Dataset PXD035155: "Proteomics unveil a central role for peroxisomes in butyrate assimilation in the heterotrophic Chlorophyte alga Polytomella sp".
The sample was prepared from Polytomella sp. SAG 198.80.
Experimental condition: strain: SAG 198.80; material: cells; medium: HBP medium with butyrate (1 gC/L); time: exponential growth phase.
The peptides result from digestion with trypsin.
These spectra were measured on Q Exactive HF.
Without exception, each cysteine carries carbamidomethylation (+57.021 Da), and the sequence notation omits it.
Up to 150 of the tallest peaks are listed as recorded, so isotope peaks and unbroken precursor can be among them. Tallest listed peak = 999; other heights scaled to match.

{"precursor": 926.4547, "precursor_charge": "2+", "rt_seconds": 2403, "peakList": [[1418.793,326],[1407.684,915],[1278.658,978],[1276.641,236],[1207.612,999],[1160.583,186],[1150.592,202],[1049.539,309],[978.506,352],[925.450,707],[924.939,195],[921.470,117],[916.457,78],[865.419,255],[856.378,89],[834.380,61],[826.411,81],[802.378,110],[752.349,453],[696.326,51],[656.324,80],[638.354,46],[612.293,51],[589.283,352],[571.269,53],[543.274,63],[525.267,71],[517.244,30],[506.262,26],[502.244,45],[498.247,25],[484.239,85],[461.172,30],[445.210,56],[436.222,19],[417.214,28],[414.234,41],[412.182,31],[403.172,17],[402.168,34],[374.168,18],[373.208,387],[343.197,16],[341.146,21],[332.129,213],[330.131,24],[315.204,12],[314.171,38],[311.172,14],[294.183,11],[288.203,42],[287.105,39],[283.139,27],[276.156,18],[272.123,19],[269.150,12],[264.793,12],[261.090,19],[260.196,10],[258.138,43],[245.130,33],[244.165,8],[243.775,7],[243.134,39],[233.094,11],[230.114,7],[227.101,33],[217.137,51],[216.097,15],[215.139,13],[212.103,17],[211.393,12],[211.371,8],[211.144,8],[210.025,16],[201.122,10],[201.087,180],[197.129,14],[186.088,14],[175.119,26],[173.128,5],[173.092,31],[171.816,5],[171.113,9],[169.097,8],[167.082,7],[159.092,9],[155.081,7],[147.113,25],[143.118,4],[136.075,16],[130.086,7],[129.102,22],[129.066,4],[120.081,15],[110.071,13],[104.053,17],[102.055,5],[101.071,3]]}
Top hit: AEMLEAGTALLYSEPEK
Posterior probability: 0.99
Competing matches: none
PTMs: none; Mass error: -1.3 ppm; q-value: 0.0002; From protein: leucine--tRNA ligase (PPAR00522_LOCUS6220, A0A7S0UUZ6); Position in protein: 504-520; Neutral mass: 1850.895 Da
Peak labels: 101.071 int AG-CO | 102.055 imm. E | 104.053 imm. M | 129.066 int AG | 129.102 y1-H2O | 130.086 y1-NH3 | 136.075 imm. Y | 147.113 y1 | 173.092 a2 | 201.087 b2 | 212.103 int AGT-H2O | 215.139 int LE-CO | 217.137 int ML-CO | 227.101 int EP | 230.114 int AGT | 233.094 int EM-CO | 243.134 int LE | 245.130 int ML | 261.090 int EM | 276.156 y2 | 314.171 int LEA | 332.129 b3 | 343.197 int GTAL | 373.208 y3 | 417.214 a4 | 445.210 b4 | 484.239 y4-H2O | 502.244 y4 | 571.269 y5-H2O | 589.283 y5 | 752.349 y6 | 826.411 y15++ | 856.378 b9-H2O | 865.419 y7 | 978.506 y8 | 1049.539 y9 | 1150.592 y10 | 1207.612 y11 | 1278.658 y12 | 1407.684 y13